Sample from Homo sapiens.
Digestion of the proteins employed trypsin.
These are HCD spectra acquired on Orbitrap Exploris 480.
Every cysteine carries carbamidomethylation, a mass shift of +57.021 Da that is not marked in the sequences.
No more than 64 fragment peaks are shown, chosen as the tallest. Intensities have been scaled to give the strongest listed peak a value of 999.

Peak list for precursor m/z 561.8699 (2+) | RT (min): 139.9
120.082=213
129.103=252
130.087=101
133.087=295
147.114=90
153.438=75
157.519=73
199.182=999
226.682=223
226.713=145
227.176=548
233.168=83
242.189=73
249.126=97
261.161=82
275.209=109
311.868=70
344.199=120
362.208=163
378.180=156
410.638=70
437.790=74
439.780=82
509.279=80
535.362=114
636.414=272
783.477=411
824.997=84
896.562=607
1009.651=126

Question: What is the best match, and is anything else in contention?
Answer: {"LLLFTFLKK": "confident"}

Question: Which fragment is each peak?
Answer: 120.08: imm(F), 129.10: y1-18, 130.09: y1-17, 147.11: y1, 199.18: a2, 227.18: b2, 242.19: int LK, 249.13: int FT, 261.16: int LF, 275.21: y2, 344.20: int LFT-18, 362.21: int LFT, 439.78: y7-18^2+, 509.28: int LFTF, 535.36: y4, 636.41: y5, 783.48: y6, 896.56: y7, 1009.65: y8

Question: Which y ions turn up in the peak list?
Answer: y1, y2, y4, y5, y6, y7 and y8.

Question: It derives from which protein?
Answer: ATP-dependent RNA helicase DDX18 (DDX18, Q9NVP1), residues 414 to 422.

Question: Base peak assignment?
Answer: m/z 199.182 represents a2, namely the first 2 residues (LL), charge 1+, minus CO.